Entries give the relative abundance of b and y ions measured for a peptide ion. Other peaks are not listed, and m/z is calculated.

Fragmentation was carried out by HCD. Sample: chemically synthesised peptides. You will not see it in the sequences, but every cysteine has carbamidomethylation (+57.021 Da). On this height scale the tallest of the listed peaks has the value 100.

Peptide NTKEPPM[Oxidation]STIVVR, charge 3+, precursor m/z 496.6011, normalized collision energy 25
Masse 175.12 Int. 17 [y1+]
Masse 216.10 Int. 23 [b2+]
Masse 237.12 Int. 2 [b4++]
Masse 243.67 Int. 5 [y4++]
Masse 274.19 Int. 12 [y2+]
Masse 285.65 Int. 7 [b5++]
Masse 334.17 Int. 17 [b6++]
Masse 373.26 Int. 50 [y3+]
Masse 407.69 Int. 28 [b7++]
Masse 451.21 Int. 3 [b8++]
Masse 459.76 Int. 14 [y8++]
Masse 473.24 Int. 17 [b4+]
Masse 486.34 Int. 66 [y4+]
Masse 501.73 Int. 2 [b9++]
Masse 508.28 Int. 38 [y9++]
Masse 570.29 Int. 23 [b5+]
Masse 572.81 Int. 2 [y10++]
Masse 587.39 Int. 33 [y5+]
Masse 636.85 Int. 43 [y11++]
Masse 674.42 Int. 100 [y6+]
Masse 687.38 Int. 22 [y12++]
Masse 814.38 Int. 7 [b7+]
Masse 821.45 Int. 8 [y7+]
Masse 901.41 Int. 2 [b8+]
Masse 918.51 Int. 3 [y8+]
Masse 1002.46 Int. 2 [b9+]
Masse 1015.56 Int. 5 [y9+]

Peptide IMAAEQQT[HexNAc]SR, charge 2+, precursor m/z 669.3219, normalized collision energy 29
Masse 175.12 Int. 14 [y1+]
Masse 245.13 Int. 73 [b2+]
Masse 316.17 Int. 38 [b3+]
Masse 822.40 Int. 13 [y5+]
Masse 951.44 Int. 24 [y6+]
Masse 1022.47 Int. 54 [y7+]
Masse 1093.51 Int. 100 [y8+]

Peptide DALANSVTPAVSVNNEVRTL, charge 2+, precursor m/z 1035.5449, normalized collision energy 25
Masse 187.07 Int. 4 [b2+]
Masse 300.16 Int. 25 [b3+]
Masse 371.19 Int. 17 [b4+]
Masse 389.25 Int. 15 [y3+]
Masse 485.24 Int. 12 [b5+]
Masse 488.32 Int. 7 [y4+]
Masse 572.27 Int. 23 [b6+]
Masse 617.36 Int. 4 [y5+]
Masse 649.86 Int. 4 [y12++]
Masse 671.34 Int. 13 [b7+]
Masse 700.38 Int. 6 [y13++]
Masse 731.40 Int. 5 [y6+]
Masse 772.38 Int. 32 [b8+]
Masse 845.45 Int. 19 [y7+]
Masse 850.45 Int. 6 [y16++]
Masse 869.44 Int. 2 [b9+]
Masse 885.97 Int. 8 [y17++]
Masse 919.47 Int. 1 [b18++]
Masse 940.47 Int. 4 [b10+]
Masse 942.51 Int. 4 [y18++]
Masse 944.52 Int. 9 [y8+]
Masse 978.03 Int. 1 [y19++]
Masse 1031.55 Int. 54 [y9+]
Masse 1039.54 Int. 10 [b11+]
Masse 1126.57 Int. 1 [b12+]
Masse 1130.62 Int. 11 [y10+]
Masse 1201.65 Int. 3 [y11+]
Masse 1298.71 Int. 100 [y12+]
Masse 1399.75 Int. 53 [y13+]
Masse 1498.82 Int. 6 [y14+]
Masse 1585.85 Int. 5 [y15+]
Masse 1699.90 Int. 1 [y16+]

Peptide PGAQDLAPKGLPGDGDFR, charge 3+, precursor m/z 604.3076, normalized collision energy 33
Masse 155.08 Int. 23 [b2+]
Masse 175.12 Int. 8 [y1+]
Masse 226.12 Int. 14 [b3+]
Masse 322.19 Int. 100 [y2+]
Masse 354.18 Int. 22 [b4+]
Masse 382.17 Int. 41 [y7++]
Masse 468.25 Int. 14 [b10++]
Masse 469.20 Int. 30 [b5+]
Masse 494.24 Int. 30 [y4+]
Masse 524.79 Int. 3 [b11++]
Masse 531.27 Int. 4 [y10++]
Masse 579.80 Int. 19 [y11++]
Masse 582.29 Int. 7 [b6+]
Masse 609.26 Int. 23 [y5+]
Masse 615.32 Int. 6 [y12++]
Masse 653.33 Int. 27 [b7+]
Masse 666.28 Int. 27 [y6+]
Masse 671.86 Int. 4 [y13++]
Masse 729.37 Int. 7 [y14++]
Masse 750.38 Int. 2 [b8+]
Masse 763.34 Int. 97 [y7+]
Masse 793.40 Int. 3 [y15++]
Masse 828.92 Int. 4 [y16++]
Masse 857.43 Int. 11 [y17++]
Masse 876.42 Int. 4 [y8+]
Masse 933.44 Int. 24 [y9+]
Masse 935.49 Int. 7 [b10+]
Masse 1048.58 Int. 9 [b11+]
Masse 1061.54 Int. 4 [y10+]
Masse 1158.59 Int. 14 [y11+]
Masse 1229.63 Int. 2 [y12+]

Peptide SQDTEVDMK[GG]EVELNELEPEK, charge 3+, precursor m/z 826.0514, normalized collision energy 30
Masse 147.11 Int. 15 [y1+]
Masse 216.10 Int. 51 [b2+]
Masse 276.16 Int. 5 [y2+]
Masse 331.12 Int. 19 [b3+]
Masse 373.21 Int. 100 [y3+]
Masse 432.17 Int. 9 [b4+]
Masse 502.25 Int. 20 [y4+]
Masse 561.22 Int. 10 [b5+]
Masse 615.33 Int. 17 [y5+]
Masse 660.28 Int. 6 [b6+]
Masse 744.38 Int. 11 [y6+]
Masse 775.31 Int. 4 [b7+]
Masse 785.90 Int. 7 [y12++]
Masse 851.42 Int. 6 [y13++]
Masse 858.42 Int. 30 [y7+]
Masse 958.47 Int. 4 [y15++]
Masse 971.50 Int. 28 [y8+]
Masse 1073.51 Int. 5 [y17++]
Masse 1100.55 Int. 38 [y9+]
Masse 1131.03 Int. 5 [y18++]
Masse 1199.62 Int. 23 [y10+]
Masse 1328.66 Int. 15 [y11+]

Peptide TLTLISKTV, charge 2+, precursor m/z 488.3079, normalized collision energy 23
Masse 118.09 Int. 7 [y1+]
Masse 215.14 Int. 92 [b2+]
Masse 219.13 Int. 14 [y2+]
Masse 316.19 Int. 26 [b3+]
Masse 330.72 Int. 1 [y6++]
Masse 347.23 Int. 9 [y3+]
Masse 379.24 Int. 2 [b7++]
Masse 381.24 Int. 15 [y7++]
Masse 429.27 Int. 12 [b4+]
Masse 429.77 Int. 4 [b8++]
Masse 434.26 Int. 33 [y4+]
Masse 437.78 Int. 2 [y8++]
Masse 542.35 Int. 6 [b5+]
Masse 547.34 Int. 51 [y5+]
Masse 629.39 Int. 2 [b6+]
Masse 660.43 Int. 30 [y6+]
Masse 757.48 Int. 3 [b7+]
Masse 761.48 Int. 100 [y7+]
Masse 858.53 Int. 8 [b8+]
Masse 874.56 Int. 1 [y8+]

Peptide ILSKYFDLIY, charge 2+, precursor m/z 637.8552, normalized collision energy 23
Masse 182.08 Int. 30 [y1+]
Masse 227.18 Int. 10 [b2+]
Masse 295.17 Int. 11 [y2+]
Masse 434.23 Int. 2 [b7++]
Masse 490.78 Int. 14 [b8++]
Masse 547.32 Int. 5 [b9++]
Masse 605.37 Int. 1 [b5+]
Masse 752.43 Int. 2 [b6+]
Masse 867.46 Int. 21 [b7+]
Masse 980.55 Int. 100 [b8+]
Masse 1048.54 Int. 17 [y8+]
Masse 1093.63 Int. 33 [b9+]
Masse 1161.62 Int. 2 [y9+]

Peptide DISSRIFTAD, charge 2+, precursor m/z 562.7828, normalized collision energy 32
Masse 134.04 Int. 26 [y1+]
Masse 205.08 Int. 37 [y2+]
Masse 229.12 Int. 31 [b2+]
Masse 306.13 Int. 8 [y3+]
Masse 316.15 Int. 3 [b3+]
Masse 453.20 Int. 2 [y4+]
Masse 460.75 Int. 2 [b8++]
Masse 559.28 Int. 13 [b5+]
Masse 672.37 Int. 11 [b6+]
Masse 722.38 Int. 3 [y6+]
Masse 809.42 Int. 11 [y7+]
Masse 819.44 Int. 21 [b7+]
Masse 896.45 Int. 100 [y8+]
Masse 920.48 Int. 19 [b8+]
Masse 991.52 Int. 6 [b9+]

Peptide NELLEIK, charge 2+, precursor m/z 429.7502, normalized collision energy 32
Masse 147.11 Int. 47 [y1+]
Masse 244.09 Int. 34 [b2+]
Masse 251.67 Int. 1 [y4++]
Masse 260.20 Int. 90 [y2+]
Masse 308.21 Int. 2 [y5++]
Masse 357.18 Int. 13 [b3+]
Masse 389.24 Int. 33 [y3+]
Masse 502.32 Int. 100 [y4+]
Masse 615.41 Int. 51 [y5+]
Masse 744.45 Int. 9 [y6+]